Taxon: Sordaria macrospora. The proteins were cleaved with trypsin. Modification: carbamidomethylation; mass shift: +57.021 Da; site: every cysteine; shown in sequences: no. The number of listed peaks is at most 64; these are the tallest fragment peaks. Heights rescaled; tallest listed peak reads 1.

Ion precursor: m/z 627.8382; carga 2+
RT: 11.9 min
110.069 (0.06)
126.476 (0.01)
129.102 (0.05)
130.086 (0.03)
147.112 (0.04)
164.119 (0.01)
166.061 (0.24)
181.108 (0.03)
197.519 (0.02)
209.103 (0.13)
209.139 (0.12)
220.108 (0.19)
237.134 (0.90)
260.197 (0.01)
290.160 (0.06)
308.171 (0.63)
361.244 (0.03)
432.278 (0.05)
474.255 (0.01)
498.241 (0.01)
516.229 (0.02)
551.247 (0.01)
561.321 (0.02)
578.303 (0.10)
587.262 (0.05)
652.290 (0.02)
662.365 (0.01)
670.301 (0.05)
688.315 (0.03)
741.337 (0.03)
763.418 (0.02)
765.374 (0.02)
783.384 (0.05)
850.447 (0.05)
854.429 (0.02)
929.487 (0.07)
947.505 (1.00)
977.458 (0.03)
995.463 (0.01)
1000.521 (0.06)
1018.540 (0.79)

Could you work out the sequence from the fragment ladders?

Precursor m/z = 627.8382, charge = 2+, neutral mass = 1253.662 Da.

Series: y; read from: C-terminus; start: water plus a proton (19.018):
y1 147.112: +128.094 = K
y2 260.197: +113.085 = L/I
y3 361.244: +101.047 = T
y4 432.278: +71.034 = A
y5 561.321: +129.043 = E
y6 662.365: +101.044 = T
y7 763.418: +101.053 = T
y8 850.447: +87.029 = S
y9 947.505: +97.058 = P
y10 1018.540: +71.035 = A
Taking the last y ion from MH+ leaves 236.13 = maybe H + V; order not shown

Start at 1.007 (a proton) and follow the b series from the N-terminus:
b2 237.134: +236.127 = maybe H + V; order not shown
b3 308.171: +71.037 = A

So far the sequence reads <gap 236.127>APSTTEATLK, with masses in place of the unread parts. L stands for leucine or isoleucine, which have the same mass.

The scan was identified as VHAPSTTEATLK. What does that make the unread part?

The gap of 236.127 is VH, calculated 236.127.
Whole peptide: calculated 1253.662 Da, measured 1253.662.

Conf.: confident, 99%
Labelled peaks: imm(H) 110.069 | y1-H2O 129.102 | y1-NH3 130.086 | y1 147.112 | int. HA-CO 181.108 | int. HA 209.103 | a2 209.139 | b2 237.134 | y2 260.197 | b3-H2O 290.160 | b3 308.171 | y3 361.244 | y4 432.278 | y9++ 474.255 | b10++ 498.241 | int. PSTTE 516.229 | y5 561.321 | y11++ 578.303 | int. PSTTEA 587.262 | y6 662.365 | y7 763.418 | y8 850.447 | y9-H2O 929.487 | y9 947.505 | b10-H2O 977.458 | y10-H2O 1000.521 | y10 1018.540